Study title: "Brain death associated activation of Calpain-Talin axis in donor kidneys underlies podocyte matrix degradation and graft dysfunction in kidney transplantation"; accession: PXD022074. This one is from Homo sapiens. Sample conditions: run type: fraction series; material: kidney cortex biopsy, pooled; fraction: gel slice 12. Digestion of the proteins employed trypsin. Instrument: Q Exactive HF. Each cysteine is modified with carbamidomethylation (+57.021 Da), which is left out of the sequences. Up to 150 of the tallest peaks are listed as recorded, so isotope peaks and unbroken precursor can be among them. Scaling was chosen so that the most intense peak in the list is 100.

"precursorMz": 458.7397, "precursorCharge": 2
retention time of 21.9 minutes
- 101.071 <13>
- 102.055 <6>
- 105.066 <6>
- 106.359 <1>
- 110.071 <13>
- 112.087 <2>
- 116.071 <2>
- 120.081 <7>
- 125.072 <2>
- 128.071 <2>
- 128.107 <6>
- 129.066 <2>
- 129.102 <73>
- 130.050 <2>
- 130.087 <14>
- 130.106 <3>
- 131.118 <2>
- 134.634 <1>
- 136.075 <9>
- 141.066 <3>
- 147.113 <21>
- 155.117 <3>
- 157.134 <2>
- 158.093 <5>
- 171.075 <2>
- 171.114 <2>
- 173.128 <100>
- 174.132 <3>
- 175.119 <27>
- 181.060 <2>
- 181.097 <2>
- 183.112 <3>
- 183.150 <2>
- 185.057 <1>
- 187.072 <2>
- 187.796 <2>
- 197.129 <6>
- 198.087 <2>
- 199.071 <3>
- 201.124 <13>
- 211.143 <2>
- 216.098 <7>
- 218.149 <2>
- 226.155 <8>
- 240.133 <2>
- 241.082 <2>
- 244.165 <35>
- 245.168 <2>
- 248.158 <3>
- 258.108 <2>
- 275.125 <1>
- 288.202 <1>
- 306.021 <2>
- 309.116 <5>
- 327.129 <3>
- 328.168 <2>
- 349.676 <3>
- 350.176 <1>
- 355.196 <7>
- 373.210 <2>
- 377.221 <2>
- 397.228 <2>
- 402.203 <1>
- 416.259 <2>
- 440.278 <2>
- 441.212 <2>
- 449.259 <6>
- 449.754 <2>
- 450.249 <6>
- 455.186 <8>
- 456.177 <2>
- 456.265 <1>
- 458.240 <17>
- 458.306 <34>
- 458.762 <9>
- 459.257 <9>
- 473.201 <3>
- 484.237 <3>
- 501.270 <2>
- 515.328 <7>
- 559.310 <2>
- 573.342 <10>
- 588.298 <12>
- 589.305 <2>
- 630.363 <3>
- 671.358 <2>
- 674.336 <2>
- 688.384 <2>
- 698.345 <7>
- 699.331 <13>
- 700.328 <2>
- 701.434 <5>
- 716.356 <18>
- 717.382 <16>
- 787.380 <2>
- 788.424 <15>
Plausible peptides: {"SIQSQEPK": "99%"}
Modified residues: none
Chemical formula: C38H65N11O15
Precursor error: -1.4 ppm
Bonds covered: 6 of 7
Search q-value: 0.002
Protein's organism: Homo sapiens
Precursor neutral mass: 915.465 Da
Order taken from the database: S1-I2
Ion assignments: immonium Q (101.071); immonium E (102.055); y1-18 (129.102); y1-17 (130.087); y1-18 13C (130.106); y1 (147.113); a2 (173.128); a2 13C (174.132); b2-18 (183.112); int(QS-18) (198.087); b2 (201.124); int(QS) (216.098); y2-18 (226.155); y2 (244.165); y2 13C (245.168); int(QE) (258.108); y6-18^2 (349.676); y6-18^2 13C (350.176); y3-18 (355.196); y3 (373.210); int(QSQE) (473.201); y4-17 (484.237); y4 (501.270); y5 (588.298); y5 13C (589.305); y6-18 (698.345); y6-17 (699.331); y6-17 13C (700.328); y6 (716.356)